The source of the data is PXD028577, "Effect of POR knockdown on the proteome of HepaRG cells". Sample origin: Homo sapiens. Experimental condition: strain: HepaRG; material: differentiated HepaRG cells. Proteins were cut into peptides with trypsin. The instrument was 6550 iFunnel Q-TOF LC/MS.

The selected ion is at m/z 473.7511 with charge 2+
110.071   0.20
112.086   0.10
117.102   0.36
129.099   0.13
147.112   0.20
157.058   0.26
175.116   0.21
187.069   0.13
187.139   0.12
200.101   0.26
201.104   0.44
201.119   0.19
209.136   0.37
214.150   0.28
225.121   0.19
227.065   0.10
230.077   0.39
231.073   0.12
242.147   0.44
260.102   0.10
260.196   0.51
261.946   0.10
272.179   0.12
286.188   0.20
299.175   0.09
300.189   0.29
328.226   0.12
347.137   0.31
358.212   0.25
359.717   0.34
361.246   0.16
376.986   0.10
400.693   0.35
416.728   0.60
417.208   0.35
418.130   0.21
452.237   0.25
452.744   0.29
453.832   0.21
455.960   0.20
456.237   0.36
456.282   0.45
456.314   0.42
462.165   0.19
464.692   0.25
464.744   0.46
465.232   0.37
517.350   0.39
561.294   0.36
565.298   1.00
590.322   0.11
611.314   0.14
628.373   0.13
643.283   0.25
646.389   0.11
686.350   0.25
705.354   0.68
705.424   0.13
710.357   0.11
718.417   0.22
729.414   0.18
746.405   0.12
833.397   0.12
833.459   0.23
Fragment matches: 147.112 y1 +K, 517.350 y4 +TLR, 646.389 y5 +E, 416.728 y7++ +DA, 230.077 b2 +(carb)-AD, 400.693 b7++, 286.188 y2-NH3, 628.373 y5-H2O, 464.744 parent-H2O++, 465.232 parent-NH3++, 112.086 imm. R-NH3
Interpretation: (carb)-ADAETLRK 80%; else another sequence or form 20%